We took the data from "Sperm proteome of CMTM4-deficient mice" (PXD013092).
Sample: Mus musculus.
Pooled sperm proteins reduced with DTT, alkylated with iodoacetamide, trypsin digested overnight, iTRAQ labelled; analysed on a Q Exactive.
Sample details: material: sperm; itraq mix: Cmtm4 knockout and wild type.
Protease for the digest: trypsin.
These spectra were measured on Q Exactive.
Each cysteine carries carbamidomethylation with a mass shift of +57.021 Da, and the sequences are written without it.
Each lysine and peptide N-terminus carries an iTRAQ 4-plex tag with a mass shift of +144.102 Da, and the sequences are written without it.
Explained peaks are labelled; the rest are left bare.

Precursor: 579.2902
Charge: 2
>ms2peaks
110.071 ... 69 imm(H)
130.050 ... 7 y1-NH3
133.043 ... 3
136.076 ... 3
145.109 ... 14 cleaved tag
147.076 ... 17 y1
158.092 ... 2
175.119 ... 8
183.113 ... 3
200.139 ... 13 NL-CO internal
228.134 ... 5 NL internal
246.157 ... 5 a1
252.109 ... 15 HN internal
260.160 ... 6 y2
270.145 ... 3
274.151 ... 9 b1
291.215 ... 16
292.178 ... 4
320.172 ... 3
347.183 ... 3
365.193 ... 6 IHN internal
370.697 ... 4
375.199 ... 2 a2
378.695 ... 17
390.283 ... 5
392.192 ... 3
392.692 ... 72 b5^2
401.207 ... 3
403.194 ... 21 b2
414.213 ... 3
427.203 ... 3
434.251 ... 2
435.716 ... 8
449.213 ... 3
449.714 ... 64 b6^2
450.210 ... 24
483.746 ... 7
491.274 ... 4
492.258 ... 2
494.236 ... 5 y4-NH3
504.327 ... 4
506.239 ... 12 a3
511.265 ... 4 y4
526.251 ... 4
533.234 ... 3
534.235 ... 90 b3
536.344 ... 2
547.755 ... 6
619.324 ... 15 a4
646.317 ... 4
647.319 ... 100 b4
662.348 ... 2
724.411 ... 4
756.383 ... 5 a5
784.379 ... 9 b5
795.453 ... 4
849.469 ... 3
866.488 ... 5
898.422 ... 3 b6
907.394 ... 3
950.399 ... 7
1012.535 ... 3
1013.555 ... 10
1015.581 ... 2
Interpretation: EEMIHNLQ [0.99]
Mods: only the fixed ones; Formula: C46[13C]3H80N13[15N]O16S; Mass error: -0.9 ppm; Cleavages seen: 7 of 7; Residues whose order the peaks leave open: none